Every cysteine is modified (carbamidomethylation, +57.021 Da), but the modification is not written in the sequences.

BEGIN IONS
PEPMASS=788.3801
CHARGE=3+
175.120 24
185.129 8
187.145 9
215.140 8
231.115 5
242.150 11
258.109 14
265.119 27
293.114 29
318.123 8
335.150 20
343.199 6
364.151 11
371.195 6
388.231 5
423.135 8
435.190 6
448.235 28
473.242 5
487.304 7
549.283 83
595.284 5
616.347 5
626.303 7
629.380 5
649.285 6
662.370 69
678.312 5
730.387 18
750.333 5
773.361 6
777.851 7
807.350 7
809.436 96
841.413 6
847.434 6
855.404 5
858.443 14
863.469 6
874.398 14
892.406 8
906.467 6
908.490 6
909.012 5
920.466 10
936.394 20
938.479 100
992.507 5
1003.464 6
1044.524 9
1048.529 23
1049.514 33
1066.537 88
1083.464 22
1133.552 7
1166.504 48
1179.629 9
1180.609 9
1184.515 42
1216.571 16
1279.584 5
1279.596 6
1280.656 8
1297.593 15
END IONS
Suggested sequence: YEAAKDEEFTLQEFLTICR (confident, 99%)
Modified residues: only the fixed ones | Molecular formula: C105H159N25O35S | Monoisotopic mass: 2362.1151 Da | Matched intensity: 79% | Bond coverage: 16 of 18 | Neutral mass: 2362.118 Da | Residues the ladder does not order: Y1-E2, K5-D6
Fragment matches: 175.12 [y1+], 335.15 [y2+], 448.24 [y3+], 549.28 [y4+], 662.37 [y5+], 809.44 [y6+], 938.48 [y7+], 1066.54 [y8+], 1179.63 [y9+], 293.11 [b2+], 364.15 [b3+], 435.19 [b4+], 678.31 [b6+], 807.35 [b7+], 936.39 [b8+], 1083.46 [b9+], 1184.52 [b10+], 1297.59 [b11+], 777.85 [b13++], 318.12 [y2-NH3+], 920.47 [y7-H2O+], 1048.53 [y8-H2O+], 1049.51 [y8-NH3+], 1166.50 [b10-H2O+], 1279.58 [b11-H2O+], 265.12 [a2+], 187.15 [int(TL-CO)], 215.14 [int(TL)], 242.15 [int(LQ)], 258.11 [int(QE)], 343.20 [int(TLQ)], 371.20 [int(LQE)]

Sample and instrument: The specimen is from Enterobacter cloacae. The sample: strain: ATCC 23355; material: cell lysate; extract: streptavidin enrichment of click-labelled proteins. The sample was digested using trypsin. The instrument used was Q Exactive Plus. Fragment m/z values are singly charged equivalents where a charge could be assigned, and as recorded otherwise.